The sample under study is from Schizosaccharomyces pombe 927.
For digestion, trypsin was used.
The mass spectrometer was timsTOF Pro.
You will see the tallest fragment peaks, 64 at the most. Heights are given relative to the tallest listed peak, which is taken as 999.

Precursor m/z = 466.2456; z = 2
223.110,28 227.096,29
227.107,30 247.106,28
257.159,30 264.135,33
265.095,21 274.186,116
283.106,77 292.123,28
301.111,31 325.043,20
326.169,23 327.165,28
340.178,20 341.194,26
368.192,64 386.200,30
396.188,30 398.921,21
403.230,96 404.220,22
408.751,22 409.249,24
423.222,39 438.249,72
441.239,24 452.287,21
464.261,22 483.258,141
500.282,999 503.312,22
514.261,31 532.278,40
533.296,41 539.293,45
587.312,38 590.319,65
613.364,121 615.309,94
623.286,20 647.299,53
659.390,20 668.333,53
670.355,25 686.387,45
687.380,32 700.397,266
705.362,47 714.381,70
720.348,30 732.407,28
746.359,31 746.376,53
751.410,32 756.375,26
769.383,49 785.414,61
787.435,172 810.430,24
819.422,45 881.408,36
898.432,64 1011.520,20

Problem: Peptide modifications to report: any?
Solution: Modifications to report: none.

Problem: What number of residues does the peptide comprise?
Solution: 9 amino acid residues.

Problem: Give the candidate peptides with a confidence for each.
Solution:
1) GSSSIPEVR [very high]

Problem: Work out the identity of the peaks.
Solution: 274.186: y2, 403.230: y3, 500.282: y4, 613.364: y5, 700.397: y6, 787.435: y7, 257.159: y2-NH3, 386.200: y3-NH3, 483.258: y4-NH3, 301.111: b4-H2O, 326.169: PEV internal

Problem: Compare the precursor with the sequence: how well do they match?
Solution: The theoretical m/z is 466.2458, which gives an error of -0.4 ppm.